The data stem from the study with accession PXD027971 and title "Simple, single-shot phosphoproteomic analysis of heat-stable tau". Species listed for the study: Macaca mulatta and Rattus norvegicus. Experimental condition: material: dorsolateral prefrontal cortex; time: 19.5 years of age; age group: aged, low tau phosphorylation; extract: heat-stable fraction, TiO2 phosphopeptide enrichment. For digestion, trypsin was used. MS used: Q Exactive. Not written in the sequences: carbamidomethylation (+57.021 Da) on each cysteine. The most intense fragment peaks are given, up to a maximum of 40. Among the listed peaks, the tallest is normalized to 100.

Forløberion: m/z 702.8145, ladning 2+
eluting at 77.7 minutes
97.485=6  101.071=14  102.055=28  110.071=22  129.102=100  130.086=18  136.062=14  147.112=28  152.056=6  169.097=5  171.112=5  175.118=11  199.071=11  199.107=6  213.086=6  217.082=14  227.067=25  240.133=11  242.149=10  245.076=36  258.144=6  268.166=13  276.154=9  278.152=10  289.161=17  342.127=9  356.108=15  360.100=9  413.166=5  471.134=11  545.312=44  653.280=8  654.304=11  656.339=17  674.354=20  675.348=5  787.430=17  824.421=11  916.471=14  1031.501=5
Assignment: EDEDEIEPAVMK (confident)
PTMs: none; Molecular formula: C58H93N13O25S; Precursor error: +1.3 ppm; Matched intensity: 69%; Cleavages seen: 8 of 11
Assigned peaks: [(102.06, "a1"), (129.10, "y1-H2O"), (130.09, "y1-NH3"), (147.11, "y1"), (169.10, "internal-PA"), (171.11, "internal-AV"), (217.08, "a2"), (227.07, "b2-H2O"), (245.08, "b2"), (268.17, "internal-PAV"), (278.15, "y2"), (356.11, "b3-H2O"), (360.10, "internal-DED"), (471.13, "b4-H2O"), (545.31, "y5"), (656.34, "y6-H2O"), (674.35, "y6"), (787.43, "y7"), (916.47, "y8"), (1031.50, "y9")]